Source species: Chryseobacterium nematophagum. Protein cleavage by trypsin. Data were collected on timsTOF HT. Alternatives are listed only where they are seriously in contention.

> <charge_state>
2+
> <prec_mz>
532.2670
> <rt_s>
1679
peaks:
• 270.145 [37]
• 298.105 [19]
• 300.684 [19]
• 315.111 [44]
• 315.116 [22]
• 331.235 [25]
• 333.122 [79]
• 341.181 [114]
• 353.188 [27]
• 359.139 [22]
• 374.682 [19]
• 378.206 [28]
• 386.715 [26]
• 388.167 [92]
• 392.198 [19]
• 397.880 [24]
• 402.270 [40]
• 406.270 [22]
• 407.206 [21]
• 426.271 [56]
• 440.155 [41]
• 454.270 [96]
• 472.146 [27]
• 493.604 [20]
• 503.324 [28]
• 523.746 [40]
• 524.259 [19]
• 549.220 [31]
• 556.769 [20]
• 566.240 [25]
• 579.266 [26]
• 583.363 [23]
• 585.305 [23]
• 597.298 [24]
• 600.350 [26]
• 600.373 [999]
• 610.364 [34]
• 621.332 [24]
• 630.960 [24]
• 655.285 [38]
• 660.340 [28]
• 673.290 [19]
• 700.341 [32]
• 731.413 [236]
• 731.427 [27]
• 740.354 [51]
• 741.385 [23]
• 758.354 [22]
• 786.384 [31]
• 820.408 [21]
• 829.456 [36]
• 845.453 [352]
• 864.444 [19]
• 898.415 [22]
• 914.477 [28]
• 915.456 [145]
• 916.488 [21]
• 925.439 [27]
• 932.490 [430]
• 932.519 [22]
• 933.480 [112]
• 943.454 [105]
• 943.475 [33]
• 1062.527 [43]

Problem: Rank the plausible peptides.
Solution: {"MSNMPTAAIK": "99%"}

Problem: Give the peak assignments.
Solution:
internal-PTA: 270.145
y6²⁺: 300.684
b3-H2O: 315.111
y3: 331.235
b3: 333.122
internal-PTAA: 341.181
y4: 402.270
internal-PTAAI: 454.270
y5: 503.324
precursor-NH3²⁺: 523.746
y6: 600.373
y7: 731.413
y8: 845.453
y9-H2O: 914.477
y9-NH3: 915.456
y9: 932.490

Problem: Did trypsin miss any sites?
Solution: No missed cleavages.

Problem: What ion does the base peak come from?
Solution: Peak at m/z 600.373, assigned y6: the last 6 residues (PTAAIK), charge 1+.